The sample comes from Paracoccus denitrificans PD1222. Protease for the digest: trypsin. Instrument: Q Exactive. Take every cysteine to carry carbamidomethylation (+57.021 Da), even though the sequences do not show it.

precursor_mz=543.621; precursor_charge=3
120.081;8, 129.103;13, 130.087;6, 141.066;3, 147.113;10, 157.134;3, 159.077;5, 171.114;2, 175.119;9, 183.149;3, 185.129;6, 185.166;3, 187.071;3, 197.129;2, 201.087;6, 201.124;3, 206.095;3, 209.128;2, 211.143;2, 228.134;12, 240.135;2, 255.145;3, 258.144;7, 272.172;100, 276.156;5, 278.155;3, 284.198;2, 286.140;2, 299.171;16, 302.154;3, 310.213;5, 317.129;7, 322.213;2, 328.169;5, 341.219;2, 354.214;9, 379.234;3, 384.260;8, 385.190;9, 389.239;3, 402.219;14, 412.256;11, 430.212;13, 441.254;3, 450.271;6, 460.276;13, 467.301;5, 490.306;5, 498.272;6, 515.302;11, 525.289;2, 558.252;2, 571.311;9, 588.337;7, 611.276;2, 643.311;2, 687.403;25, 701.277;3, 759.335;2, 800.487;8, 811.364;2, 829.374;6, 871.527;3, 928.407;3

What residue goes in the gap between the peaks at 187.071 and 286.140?
The gap is 99.069, which matches valine (V), residue mass 99.068.

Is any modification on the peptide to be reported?
No reportable modification.

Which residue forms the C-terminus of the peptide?
Lysine, written K.

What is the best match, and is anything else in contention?
ADVQGSAEAIVQALEK, near certain

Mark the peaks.
| m/z | ion |
|---|---|
| 687.403 | y6 |
| 299.171 | internal VQA |
| 129.103 | y1-H2O |
| 460.276 | y4 |
| 412.256 | internal AIVQ |
| 147.113 | y1 |
| 571.311 | y5-NH3 |
| 800.487 | y7 |
| 588.337 | y5 |
| 258.144 | a3 |
| 130.087 | y1-NH3 |
| 829.374 | b9 |
| 159.077 | a2 |
| 276.156 | y2 |
| 187.071 | b2 |
| 389.239 | y3 |
| 871.527 | y8 |
| 611.276 | b7-H2O |
| 341.219 | internal IVQ |
| 284.198 | internal AIV |
| 811.364 | b9-H2O |
| 286.140 | b3 |
| 558.252 | b6 |

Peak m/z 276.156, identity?
m/z 276.156 is assigned as y2, that is, the last 2 residues (EK), charge 1+.

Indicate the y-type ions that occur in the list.
y1, y2, y3, y4, y5, y6, y7 and y8.